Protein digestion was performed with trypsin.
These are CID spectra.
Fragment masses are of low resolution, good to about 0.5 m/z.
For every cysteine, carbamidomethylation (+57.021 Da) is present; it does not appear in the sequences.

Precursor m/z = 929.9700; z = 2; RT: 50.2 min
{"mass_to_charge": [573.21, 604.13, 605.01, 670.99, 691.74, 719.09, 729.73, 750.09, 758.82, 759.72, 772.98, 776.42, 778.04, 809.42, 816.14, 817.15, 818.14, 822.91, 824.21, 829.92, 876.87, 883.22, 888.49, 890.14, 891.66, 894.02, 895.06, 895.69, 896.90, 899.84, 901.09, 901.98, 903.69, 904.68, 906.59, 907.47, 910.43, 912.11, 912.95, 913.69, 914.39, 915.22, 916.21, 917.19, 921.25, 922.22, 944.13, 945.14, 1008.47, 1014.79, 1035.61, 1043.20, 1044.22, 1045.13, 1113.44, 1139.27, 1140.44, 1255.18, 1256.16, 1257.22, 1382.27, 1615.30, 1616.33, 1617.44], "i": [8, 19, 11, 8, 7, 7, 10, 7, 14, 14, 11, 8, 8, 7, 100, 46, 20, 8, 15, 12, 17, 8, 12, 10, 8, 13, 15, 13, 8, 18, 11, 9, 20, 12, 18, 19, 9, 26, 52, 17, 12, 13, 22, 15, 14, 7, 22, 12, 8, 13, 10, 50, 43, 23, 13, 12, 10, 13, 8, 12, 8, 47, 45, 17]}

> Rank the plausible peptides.
VTLYQDSHVPDNFVPK
Certainty: very strong

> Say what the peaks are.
{"604.13": "y5", "691.74": "y12^2", "719.09": "y6", "758.82": "b13^2", "816.14": "y7", "817.15": "y7 isotope", "829.92": "y14^2", "915.22": "y8", "944.13": "b8", "945.14": "b8 isotope", "1043.20": "b9", "1139.27": "y10", "1255.18": "b11", "1256.16": "b11 isotope", "1382.27": "y12", "1615.30": "b14", "1616.33": "b14 isotope"}

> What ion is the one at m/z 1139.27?
The peak at m/z 1139.27 comes from y10, that is, the last 10 residues (SHVPDNFVPK), charge 1+.

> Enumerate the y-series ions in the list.
y5, y6, y7, y8, y10, y12 and y14.

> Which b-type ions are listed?
b8, b9, b11, b13 and b14.